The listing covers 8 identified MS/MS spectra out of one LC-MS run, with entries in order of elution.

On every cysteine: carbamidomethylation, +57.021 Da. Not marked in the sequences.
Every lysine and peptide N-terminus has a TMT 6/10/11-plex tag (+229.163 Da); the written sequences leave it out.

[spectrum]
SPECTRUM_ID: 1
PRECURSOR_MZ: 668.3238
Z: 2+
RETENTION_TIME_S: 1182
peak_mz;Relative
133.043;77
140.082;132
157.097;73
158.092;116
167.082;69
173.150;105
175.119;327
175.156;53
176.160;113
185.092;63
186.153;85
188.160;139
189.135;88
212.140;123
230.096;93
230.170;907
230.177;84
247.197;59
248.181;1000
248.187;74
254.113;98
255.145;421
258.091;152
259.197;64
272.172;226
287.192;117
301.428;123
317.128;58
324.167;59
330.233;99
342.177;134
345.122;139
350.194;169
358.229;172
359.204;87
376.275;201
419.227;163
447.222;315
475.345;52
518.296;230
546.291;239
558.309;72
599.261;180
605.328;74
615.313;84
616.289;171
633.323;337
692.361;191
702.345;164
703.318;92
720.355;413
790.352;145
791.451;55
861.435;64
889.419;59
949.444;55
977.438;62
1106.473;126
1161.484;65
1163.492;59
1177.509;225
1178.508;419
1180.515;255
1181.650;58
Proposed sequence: GCVSSPCSPR
Assignment confidence: secure
Not ruled out: none
Modified residues: only the fixed ones; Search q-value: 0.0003; Stretches of unproven order: P6-C7
Fragment ions: 230.170 intact tag, 255.145 y2-NH3, 720.355 b5, 633.323 b4, 175.119 y1, 447.222 b2, 546.291 b3, 518.296 a3, 272.172 y2, 692.361 a5, 599.261 y5-NH3, 616.289 y5, 702.345 b5-H2O, 419.227 a2, 790.352 y7, 345.122 int(SPC), 342.177 y3-NH3, 287.192 b1, 158.092 y1-NH3, 703.318 y6, 359.204 y3, 615.313 b4-H2O, 133.043 immonium C(cam), 605.328 a4, 259.197 a1, 977.438 b7, 889.419 y8, 949.444 a7

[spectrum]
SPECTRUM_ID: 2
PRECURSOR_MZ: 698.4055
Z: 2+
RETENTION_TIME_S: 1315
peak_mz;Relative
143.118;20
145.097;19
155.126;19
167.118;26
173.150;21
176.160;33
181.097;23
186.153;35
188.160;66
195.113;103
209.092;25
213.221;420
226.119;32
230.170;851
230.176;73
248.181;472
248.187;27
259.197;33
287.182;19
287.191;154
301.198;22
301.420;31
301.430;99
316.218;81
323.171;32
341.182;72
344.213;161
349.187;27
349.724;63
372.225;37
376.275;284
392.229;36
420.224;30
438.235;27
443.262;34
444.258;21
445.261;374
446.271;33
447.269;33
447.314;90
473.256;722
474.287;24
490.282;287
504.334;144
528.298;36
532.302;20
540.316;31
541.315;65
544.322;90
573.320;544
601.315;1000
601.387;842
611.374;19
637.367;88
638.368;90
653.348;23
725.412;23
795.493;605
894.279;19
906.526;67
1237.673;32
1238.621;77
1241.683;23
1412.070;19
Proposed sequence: GGEQPPPGAK
Assignment confidence: secure
Not ruled out: none
Modified residues: only the fixed ones; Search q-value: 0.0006; Stretches of unproven order: none
Fragment ions: 601.315 b4, 230.170 intact tag, 601.387 y4, 473.256 b3, 795.493 y6, 573.320 a4, 445.261 a3, 376.275 y1, 344.213 b2, 287.191 b1, 504.334 y3, 195.113 int(PP), 447.314 y2, 316.218 a2, 906.526 y7-NH3, 349.724 y5^2, 259.197 a1, 226.119 int(QP), 323.171 int(QPP), 420.224 int(QPPP), 349.187 int(PPPG), 167.118 int(PP-CO)

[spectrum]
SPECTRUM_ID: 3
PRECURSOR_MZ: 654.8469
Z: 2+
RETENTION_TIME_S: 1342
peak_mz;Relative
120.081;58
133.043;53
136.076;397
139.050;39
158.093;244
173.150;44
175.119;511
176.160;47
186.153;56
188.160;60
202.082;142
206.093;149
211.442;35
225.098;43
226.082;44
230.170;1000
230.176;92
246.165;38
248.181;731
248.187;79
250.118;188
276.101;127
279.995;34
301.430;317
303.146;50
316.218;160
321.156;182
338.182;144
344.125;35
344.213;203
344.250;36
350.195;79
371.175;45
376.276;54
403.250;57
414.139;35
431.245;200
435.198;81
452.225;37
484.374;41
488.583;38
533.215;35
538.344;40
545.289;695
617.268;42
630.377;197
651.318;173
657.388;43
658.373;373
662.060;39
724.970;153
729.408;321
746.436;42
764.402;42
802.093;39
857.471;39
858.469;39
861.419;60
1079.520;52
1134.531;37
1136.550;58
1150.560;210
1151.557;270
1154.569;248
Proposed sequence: NSNIAQNYR
Assignment confidence: secure
Not ruled out: none
Modified residues: only the fixed ones; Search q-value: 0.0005; Stretches of unproven order: none
Fragment ions: 230.170 intact tag, 545.289 b3, 175.119 y1, 136.076 immonium Y, 658.373 b4, 729.408 b5, 158.093 y1-NH3, 344.213 b1, 431.245 b2, 630.377 a4, 321.156 y2-NH3, 651.318 y5, 316.218 a1, 338.182 y2, 202.082 int(SN), 435.198 y3-NH3, 861.419 y7-NH3, 403.250 a2, 764.402 y6, 858.469 b6+i, 857.471 b6, 452.225 y3

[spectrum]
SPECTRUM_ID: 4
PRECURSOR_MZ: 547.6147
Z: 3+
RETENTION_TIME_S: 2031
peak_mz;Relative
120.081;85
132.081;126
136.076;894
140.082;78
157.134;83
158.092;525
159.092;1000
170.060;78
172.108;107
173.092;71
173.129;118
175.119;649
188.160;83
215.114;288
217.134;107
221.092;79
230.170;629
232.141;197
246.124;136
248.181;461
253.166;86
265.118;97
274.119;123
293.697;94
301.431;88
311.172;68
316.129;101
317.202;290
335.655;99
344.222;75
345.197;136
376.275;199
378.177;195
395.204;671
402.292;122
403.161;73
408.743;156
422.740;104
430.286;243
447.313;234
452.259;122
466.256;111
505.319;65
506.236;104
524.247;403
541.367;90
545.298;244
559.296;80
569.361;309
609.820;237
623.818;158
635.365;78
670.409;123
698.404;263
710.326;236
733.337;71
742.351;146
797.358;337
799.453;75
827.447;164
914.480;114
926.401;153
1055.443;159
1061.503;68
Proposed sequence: SLREESWEYGR
Assignment confidence: secure
Not ruled out: none
Modified residues: only the fixed ones; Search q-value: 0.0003; Stretches of unproven order: none
Fragment ions: 159.092 immonium W, 136.076 immonium Y, 395.204 y3, 175.119 y1, 230.170 intact tag, 158.092 y1-NH3, 524.247 y4, 797.358 y6, 569.361 b3-NH3, 317.202 b1, 215.114 y2-NH3, 698.404 b4-NH3, 430.286 b2, 710.326 y5, 232.141 y2, 378.177 y3-NH3, 827.447 b5-NH3, 1055.443 y8, 623.818 b8^2, 926.401 y7, 246.124 int(SW-CO), 274.119 int(SW), 402.292 a2, 914.480 b6-NH3, 466.256 b6^2, 422.740 b5^2, 506.236 y4-H2O, 316.129 int(WE), 293.697 b3^2, 559.296 b7^2, 221.092 int(YG), 403.161 int(ESW)

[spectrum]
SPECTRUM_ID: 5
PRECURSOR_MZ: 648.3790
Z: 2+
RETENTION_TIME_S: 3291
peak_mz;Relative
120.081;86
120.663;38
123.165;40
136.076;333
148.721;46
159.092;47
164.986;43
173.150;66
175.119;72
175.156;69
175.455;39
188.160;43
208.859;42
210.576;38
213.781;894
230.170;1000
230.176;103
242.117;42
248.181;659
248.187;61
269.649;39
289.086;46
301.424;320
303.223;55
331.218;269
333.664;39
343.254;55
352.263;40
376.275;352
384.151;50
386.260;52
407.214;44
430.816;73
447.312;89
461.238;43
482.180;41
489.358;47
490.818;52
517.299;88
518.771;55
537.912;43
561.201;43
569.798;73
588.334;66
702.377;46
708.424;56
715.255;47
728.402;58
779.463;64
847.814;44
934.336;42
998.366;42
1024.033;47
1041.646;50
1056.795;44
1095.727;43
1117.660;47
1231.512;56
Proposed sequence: TWANFAK
Assignment confidence: secure
Not ruled out: none
Modified residues: only the fixed ones; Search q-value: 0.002; Stretches of unproven order: none
Fragment ions: 230.170 intact tag, 376.275 y1, 331.218 b1, 447.312 y2, 517.299 b2, 120.081 immonium F, 588.334 b3, 779.463 y5, 708.424 y4, 303.223 a1, 159.092 immonium W, 702.377 b4

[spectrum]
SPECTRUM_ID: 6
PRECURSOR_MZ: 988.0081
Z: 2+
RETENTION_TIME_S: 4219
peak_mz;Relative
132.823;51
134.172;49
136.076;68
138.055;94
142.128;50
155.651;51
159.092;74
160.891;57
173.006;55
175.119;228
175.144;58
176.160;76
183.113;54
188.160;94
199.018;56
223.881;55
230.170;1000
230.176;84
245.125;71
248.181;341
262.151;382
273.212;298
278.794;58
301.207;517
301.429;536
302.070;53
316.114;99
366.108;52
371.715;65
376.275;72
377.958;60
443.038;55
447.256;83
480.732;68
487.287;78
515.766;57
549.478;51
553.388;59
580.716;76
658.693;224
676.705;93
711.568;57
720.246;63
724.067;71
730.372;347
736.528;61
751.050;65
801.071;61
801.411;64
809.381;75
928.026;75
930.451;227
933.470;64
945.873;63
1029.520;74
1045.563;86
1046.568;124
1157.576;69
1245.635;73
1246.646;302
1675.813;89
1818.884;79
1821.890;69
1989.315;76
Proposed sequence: AWQDAEVQAVASVESR
Assignment confidence: secure
Not ruled out: none
Modified residues: only the fixed ones; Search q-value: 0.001; Stretches of unproven order: Q3-D4, A9-E14
Fragment ions: 230.170 intact tag, 301.207 b1, 262.151 y2, 730.372 b4, 273.212 a1, 175.119 y1, 930.451 b6, 316.114 int(DAE), 1045.563 y10, 487.287 b2, 1029.520 b7, 159.092 immonium W, 1245.635 y12, 245.125 y2-NH3, 1157.576 b8, 801.411 b5

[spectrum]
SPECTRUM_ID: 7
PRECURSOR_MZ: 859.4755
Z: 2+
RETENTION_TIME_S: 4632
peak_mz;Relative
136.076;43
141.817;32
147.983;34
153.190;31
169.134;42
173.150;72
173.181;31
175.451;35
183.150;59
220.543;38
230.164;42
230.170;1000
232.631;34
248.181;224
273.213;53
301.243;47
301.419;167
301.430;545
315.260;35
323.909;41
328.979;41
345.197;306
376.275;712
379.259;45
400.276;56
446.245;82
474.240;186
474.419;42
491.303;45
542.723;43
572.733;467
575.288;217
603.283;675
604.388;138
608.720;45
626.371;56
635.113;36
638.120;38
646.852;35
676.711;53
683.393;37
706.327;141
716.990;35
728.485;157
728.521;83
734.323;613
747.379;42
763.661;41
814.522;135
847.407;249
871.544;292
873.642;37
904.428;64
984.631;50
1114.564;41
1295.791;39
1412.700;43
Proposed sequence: DEEMIGPILDK
Assignment confidence: secure
Not ruled out: none
Modified residues: only the fixed ones; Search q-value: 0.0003; Stretches of unproven order: P7-I8
Fragment ions: 230.170 intact tag, 376.275 y1, 603.283 b3, 734.323 b4, 345.197 b1, 871.544 y6, 847.407 b5, 575.288 a3, 474.240 b2, 706.327 a4, 604.388 y3, 814.522 y5, 446.245 a2, 904.428 b6, 984.631 y7, 491.303 y2, 1114.564 b8

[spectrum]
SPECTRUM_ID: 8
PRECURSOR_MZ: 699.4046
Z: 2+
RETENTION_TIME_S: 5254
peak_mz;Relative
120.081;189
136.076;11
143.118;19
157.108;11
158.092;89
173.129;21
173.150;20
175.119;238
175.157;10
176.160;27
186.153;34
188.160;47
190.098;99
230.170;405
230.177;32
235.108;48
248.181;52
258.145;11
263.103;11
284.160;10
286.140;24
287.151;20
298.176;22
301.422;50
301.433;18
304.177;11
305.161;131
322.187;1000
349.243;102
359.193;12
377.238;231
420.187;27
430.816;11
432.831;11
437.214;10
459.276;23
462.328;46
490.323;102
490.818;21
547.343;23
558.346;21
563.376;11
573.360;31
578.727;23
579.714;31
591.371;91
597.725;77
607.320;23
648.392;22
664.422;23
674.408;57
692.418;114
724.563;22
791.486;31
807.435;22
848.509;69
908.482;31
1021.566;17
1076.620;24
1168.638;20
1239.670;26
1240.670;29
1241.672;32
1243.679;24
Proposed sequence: FITTVGIDFR
Assignment confidence: secure
Not ruled out: none
Modified residues: only the fixed ones; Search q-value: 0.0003; Stretches of unproven order: none
Fragment ions: 322.187 y2, 230.170 intact tag, 175.119 y1, 377.238 b1, 120.081 immonium F, 305.161 y2-NH3, 692.418 b4, 349.243 a1, 490.323 b2, 591.371 b3, 158.092 y1-NH3, 848.509 b6, 674.408 b4-H2O, 235.108 int(DF-CO), 462.328 a2, 573.360 b3-H2O, 908.482 y8, 791.486 b5, 420.187 y3-NH3, 286.140 int(GID), 1076.620 b8, 664.422 a4, 607.320 y5, 807.435 y7, 1021.566 y9, 359.193 int(TTVG), 263.103 int(DF), 258.145 int(TVG), 304.177 y2-H2O, 157.108 y1-H2O, 563.376 a3, 437.214 y3

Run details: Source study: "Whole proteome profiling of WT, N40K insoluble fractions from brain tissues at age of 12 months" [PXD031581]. Organism of origin: Mus musculus. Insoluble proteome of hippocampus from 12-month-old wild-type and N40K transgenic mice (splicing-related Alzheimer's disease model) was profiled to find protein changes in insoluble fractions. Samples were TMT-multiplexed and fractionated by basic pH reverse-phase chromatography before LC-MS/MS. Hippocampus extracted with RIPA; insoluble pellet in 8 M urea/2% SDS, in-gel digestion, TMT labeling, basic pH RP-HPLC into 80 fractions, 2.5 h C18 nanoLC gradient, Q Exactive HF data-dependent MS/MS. Conditions of this sample: run type: fraction series; material: hippocampus; time: 12 months of age; extract: RIPA-insoluble fraction (8 M urea, 2% SDS); tmt mix: wild type and N40K transgenic; fraction: 32. Proteolysis: trypsin. Spectra were acquired by HCD fragmentation; the instrument was Q Exactive HF.